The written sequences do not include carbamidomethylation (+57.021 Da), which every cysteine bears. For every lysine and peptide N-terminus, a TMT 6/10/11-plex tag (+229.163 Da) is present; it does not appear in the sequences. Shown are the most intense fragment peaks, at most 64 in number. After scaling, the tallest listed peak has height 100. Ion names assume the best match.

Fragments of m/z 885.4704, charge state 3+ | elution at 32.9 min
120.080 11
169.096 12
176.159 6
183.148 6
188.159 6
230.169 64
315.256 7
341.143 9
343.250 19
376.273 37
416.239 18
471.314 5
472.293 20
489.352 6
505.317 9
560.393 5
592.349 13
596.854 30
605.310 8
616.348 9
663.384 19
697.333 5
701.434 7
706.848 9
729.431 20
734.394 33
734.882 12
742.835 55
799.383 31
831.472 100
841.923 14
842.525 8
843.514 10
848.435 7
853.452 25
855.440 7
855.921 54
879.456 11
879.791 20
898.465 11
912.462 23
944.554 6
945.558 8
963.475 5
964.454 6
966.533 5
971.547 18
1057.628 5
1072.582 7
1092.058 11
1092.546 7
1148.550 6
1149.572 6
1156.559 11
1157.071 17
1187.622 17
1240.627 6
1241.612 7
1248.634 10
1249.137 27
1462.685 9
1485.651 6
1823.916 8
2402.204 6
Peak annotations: no ion series assigned
First choice: unassigned

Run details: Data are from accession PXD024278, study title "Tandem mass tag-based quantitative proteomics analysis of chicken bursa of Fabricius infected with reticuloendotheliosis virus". Sample source (organism): Gallus gallus. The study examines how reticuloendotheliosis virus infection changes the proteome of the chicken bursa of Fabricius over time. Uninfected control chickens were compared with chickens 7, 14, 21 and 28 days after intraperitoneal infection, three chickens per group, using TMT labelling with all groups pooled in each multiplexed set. The sample: strain: specific-pathogen-free chicken; material: bursa of Fabricius; fraction: 8. The enzyme used for digestion was trypsin. Which instrument and fragmentation? Q Exactive Plus and HCD.